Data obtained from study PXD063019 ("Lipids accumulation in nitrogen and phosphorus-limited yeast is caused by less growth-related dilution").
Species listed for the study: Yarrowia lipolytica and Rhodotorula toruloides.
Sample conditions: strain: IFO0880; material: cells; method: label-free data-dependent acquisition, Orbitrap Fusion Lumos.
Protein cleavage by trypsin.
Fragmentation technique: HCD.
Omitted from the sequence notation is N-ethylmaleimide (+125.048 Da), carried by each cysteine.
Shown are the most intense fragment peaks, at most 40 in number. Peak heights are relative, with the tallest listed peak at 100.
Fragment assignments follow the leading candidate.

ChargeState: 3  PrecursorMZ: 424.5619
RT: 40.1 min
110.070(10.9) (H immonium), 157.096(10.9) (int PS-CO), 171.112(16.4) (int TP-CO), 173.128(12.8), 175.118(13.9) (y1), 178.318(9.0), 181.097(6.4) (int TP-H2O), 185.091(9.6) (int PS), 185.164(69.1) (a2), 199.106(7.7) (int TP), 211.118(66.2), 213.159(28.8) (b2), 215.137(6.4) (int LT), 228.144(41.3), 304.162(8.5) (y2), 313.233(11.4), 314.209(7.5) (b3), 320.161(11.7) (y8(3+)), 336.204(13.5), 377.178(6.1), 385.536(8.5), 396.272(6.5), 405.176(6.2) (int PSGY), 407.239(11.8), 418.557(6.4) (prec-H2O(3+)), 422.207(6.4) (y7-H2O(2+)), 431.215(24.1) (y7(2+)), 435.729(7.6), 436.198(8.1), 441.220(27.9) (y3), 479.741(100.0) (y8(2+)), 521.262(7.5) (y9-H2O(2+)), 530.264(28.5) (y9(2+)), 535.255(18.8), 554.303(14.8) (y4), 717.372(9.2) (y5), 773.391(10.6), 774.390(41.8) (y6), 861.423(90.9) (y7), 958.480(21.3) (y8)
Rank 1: VLTPSGYLHER
Reliability: 0.99
Modified residues: none | Chemical formula: C57H90N16O17 | Monoisotopic mass: 1270.6670 Da | Share of listed intensity explained: 72% | Bonds covered: 9 of 10